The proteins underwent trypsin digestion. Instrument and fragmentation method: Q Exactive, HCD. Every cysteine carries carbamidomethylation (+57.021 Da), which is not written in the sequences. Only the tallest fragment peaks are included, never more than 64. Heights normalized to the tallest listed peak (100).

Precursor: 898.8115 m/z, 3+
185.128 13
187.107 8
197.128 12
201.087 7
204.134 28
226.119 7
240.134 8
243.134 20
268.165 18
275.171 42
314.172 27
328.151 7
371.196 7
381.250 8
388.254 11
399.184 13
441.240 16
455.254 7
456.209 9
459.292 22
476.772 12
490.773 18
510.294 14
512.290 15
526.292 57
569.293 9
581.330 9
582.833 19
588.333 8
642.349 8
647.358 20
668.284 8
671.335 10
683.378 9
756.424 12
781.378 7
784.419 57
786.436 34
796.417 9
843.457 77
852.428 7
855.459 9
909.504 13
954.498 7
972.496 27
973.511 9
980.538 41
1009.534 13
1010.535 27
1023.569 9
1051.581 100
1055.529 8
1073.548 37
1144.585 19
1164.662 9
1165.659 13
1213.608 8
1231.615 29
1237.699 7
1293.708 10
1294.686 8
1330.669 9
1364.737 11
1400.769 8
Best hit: AALDDKGLPVAIEAVSATEGPTEAIAGK [very strong]
Mods: none
Chemical formula: C117H196N30O42
Share of listed intensity explained: 79%
Bonds covered: 20 of 27
Fragment assignments: 1051.581 (b11), 843.457 (y9), 784.419 (b8), 526.292 (b11 2+), 275.171 (y3), 980.538 (b10), 1073.548 (y11), 786.436 (y8), 1231.615 (y13), 204.134 (y2), 314.172 (internal-AIE), 972.496 (y10), 459.292 (y5), 243.134 (internal-IE), 647.358 (b13 2+), 582.833 (b12 2+), 1144.585 (y12), 490.773 (b10 2+), 268.165 (internal-GLP), 441.240 (b9 2+), 510.294 (internal-PVAIE), 399.184 (internal-PTEA), 1165.659 (b12 isotope), 185.128 (internal-AL), 756.424 (a8), 197.128 (internal-PV), 1364.737 (b14), 388.254 (y4), 1293.708 (b13), 671.335 (b7), 581.330 (internal-PVAIEA), 1164.662 (b12), 588.333 (y6), 1055.529 (y11-H2O), 381.250 (internal-LPVA), 1213.608 (y13-H2O), 187.107 (y2-NH3), 201.087 (internal-EA), 328.151 (internal-PTE), 371.196 (b4)